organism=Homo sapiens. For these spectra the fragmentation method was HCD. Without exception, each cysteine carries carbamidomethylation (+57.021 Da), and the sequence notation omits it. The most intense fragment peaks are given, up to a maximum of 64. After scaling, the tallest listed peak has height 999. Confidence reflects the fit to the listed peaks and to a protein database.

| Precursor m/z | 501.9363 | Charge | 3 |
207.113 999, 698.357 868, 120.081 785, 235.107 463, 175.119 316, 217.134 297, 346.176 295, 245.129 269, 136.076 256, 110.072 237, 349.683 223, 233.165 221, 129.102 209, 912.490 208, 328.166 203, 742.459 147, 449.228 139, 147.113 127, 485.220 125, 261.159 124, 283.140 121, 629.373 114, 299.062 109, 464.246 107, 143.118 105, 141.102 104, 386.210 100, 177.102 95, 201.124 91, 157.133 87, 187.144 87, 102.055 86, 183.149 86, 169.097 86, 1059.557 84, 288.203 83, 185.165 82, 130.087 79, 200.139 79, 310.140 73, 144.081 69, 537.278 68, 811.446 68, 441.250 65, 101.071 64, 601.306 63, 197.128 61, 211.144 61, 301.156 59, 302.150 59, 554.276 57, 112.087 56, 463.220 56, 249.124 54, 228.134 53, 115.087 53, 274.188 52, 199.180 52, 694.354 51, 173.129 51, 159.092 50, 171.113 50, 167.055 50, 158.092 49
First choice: SFLPFTIPHSTTR (very high)
Mods: none; Calculated monoisotopic mass: 1502.7882 Da; Error: -0.7 ppm; Share of listed intensity explained: 65%; Bond coverage: 9 of 12; Protein match: Cytochrome P450 1A2 (CYP1A2, P05177); Organism: Homo sapiens; Observed mass: 1502.787 Da; Order not fixed by the main ion series: S1-F2, S10-T12
Assignments:
207.113 999 a2, 698.357 868 y6, 120.081 785 imm. F, 235.107 463 b2, 175.119 316 y1, 217.134 297 int. PF-28, 346.176 295 int. PFT, 245.129 269 int. PF, 136.076 256 none, 110.072 237 imm. H, 349.683 223 y6^2, 233.165 221 int. FL-28, 129.102 209 none, 912.490 208 y8, 328.166 203 int. PFT-18, 742.459 147 none, 449.228 139 none, 147.113 127 none, 485.220 125 none, 261.159 124 int. FL, 283.140 121 none, 629.373 114 none, 299.062 109 none, 464.246 107 y4, 143.118 105 none, 141.102 104 none, 386.210 100 y10^3, 177.102 95 none, 201.124 91 none, 157.133 87 none, 187.144 87 none, 102.055 86 none, 183.149 86 int. LP-28, 169.097 86 none, 1059.557 84 y9, 288.203 83 none, 185.165 82 none, 130.087 79 none, 200.139 79 none, 310.140 73 none, 144.081 69 none, 537.278 68 none, 811.446 68 y7, 441.250 65 none, 101.071 64 none, 601.306 63 y5, 197.128 61 none, 211.144 61 int. LP, 301.156 59 y5^2, 302.150 59 none, 554.276 57 none, 112.087 56 imm. R-17, 463.220 56 none, 249.124 54 int. FT, 228.134 53 none, 115.087 53 none, 274.188 52 none, 199.180 52 none, 694.354 51 none, 173.129 51 none, 159.092 50 none, 171.113 50 none, 167.055 50 none, 158.092 49 y1-17